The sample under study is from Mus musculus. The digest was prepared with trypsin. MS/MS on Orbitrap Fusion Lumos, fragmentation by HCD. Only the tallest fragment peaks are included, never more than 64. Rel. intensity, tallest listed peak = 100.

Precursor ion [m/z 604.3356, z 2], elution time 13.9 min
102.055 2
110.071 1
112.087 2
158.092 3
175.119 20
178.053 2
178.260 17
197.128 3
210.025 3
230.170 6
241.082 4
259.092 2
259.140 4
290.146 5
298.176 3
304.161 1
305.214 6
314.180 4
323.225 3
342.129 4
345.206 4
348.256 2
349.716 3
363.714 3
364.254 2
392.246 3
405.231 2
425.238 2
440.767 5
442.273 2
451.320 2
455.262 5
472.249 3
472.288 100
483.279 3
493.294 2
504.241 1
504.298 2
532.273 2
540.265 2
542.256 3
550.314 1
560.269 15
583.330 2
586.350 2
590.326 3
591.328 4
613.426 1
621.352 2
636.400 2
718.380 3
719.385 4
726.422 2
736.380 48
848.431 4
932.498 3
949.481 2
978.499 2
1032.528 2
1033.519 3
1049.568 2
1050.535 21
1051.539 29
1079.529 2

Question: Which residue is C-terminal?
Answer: Arginine (R).

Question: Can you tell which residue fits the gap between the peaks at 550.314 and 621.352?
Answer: Taking the difference yields 71.038, in agreement with alanine (A), residue mass 71.037.

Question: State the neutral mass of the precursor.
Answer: The value is 1206.657 Da, the product of (m/z − 1.00728) and 2.

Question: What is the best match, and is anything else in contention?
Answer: (tmtpro)-STGADPVTR
Assignment confidence: 99%
Alternatives: none close

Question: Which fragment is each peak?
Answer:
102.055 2 unassigned
110.071 1 unassigned
112.087 2 imm(R-NH3)
158.092 3 y1-NH3
175.119 20 y1
178.053 2 unassigned
178.260 17 unassigned
197.128 3 int. PV
210.025 3 unassigned
230.170 6 unassigned
241.082 4 unassigned
259.092 2 unassigned
259.140 4 y2-NH3
290.146 5 unassigned
298.176 3 int. PVT
304.161 1 unassigned
305.214 6 cleaved tag
314.180 4 unassigned
323.225 3 unassigned
342.129 4 unassigned
345.206 4 unassigned
348.256 2 unassigned
349.716 3 unassigned
363.714 3 unassigned
364.254 2 a1
392.246 3 b1
405.231 2 unassigned
425.238 2 unassigned
440.767 5 unassigned
442.273 2 unassigned
451.320 2 unassigned
455.262 5 y4-NH3
472.249 3 unassigned
472.288 100 y4
483.279 3 unassigned
493.294 2 b2
504.241 1 unassigned
504.298 2 unassigned
532.273 2 unassigned
540.265 2 unassigned
542.256 3 unassigned
550.314 1 b3
560.269 15 unassigned
583.330 2 unassigned
586.350 2 unassigned
590.326 3 unassigned
591.328 4 unassigned
613.426 1 unassigned
621.352 2 b4
636.400 2 unassigned
718.380 3 unassigned
719.385 4 unassigned
726.422 2 unassigned
736.380 48 b5
848.431 4 unassigned
932.498 3 b7
949.481 2 unassigned
978.499 2 unassigned
1032.528 2 unassigned
1033.519 3 unassigned
1049.568 2 unassigned
1050.535 21 unassigned
1051.539 29 unassigned
1079.529 2 unassigned

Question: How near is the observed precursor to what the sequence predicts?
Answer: The calculated m/z is 604.3337, so the error is +3.1 ppm.

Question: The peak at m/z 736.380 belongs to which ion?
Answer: Identity of m/z 736.380: b5 - the first 5 residues (STGAD), charge 1+.